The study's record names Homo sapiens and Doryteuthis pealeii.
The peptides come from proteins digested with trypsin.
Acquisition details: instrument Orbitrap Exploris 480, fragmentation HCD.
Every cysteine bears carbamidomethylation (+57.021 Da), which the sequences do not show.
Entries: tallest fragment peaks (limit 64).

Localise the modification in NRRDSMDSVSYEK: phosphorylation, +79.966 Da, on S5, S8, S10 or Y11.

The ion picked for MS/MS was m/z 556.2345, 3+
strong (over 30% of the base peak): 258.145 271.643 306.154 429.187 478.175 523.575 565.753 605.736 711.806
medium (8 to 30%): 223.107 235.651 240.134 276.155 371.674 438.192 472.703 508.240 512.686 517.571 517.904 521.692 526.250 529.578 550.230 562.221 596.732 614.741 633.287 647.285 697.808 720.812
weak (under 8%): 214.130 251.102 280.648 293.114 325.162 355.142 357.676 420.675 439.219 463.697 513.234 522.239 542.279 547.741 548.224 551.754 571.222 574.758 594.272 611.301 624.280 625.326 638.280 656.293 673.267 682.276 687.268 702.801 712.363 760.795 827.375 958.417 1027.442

Answer: S5 (NRRDS[Phospho]MDSVSYEK). The signal assigned to b5++ at 355.142, b7++ at 478.175 and y7 at 827.375 is compatible with S5 and not with S8. S5 fits b7++ at 478.175, b8++ at 521.692 and y4 at 526.250; the alternative, S10, fails to. Localization to S5 is in line with b7++ at 478.175, y4 at 526.250 and b10++ at 614.741; localization to Y11 is not.

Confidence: 99%
Matched peaks: 523.575 (precursor-H3PO4+++), 605.736 (b10-H2O++), 271.643 (b4++), 711.806 (b12-H3PO4++), 306.154 (b5-H3PO4++), 429.187 (b7-H3PO4++), 258.145 (y2-H2O), 478.175 (b7++), 565.753 (b10-H3PO4++), 512.686 (b8-H2O++), 647.285 (b11-H3PO4++), 526.250 (y4), 276.155 (y2), 562.221 (b9-H2O++), 371.674 (b6-H3PO4++), 614.741 (b10++), 521.692 (b8++), 508.240 (y4-H2O), 472.703 (b8-H3PO4++), 550.230 (precursor-H2O+++), 223.107 (int. SY-CO), 522.239 (b9-H3PO4++), 827.375 (y7), 439.219 (y3), 251.102 (int. SY), 760.795 (b12++), 355.142 (b5++), 958.417 (y8), 687.268 (b11-H2O++), 1027.442 (y9-H3PO4), 571.222 (b9++), 214.130 (b3++), 542.279 (b4), 611.301 (b5-H3PO4), 293.114 (int. YE)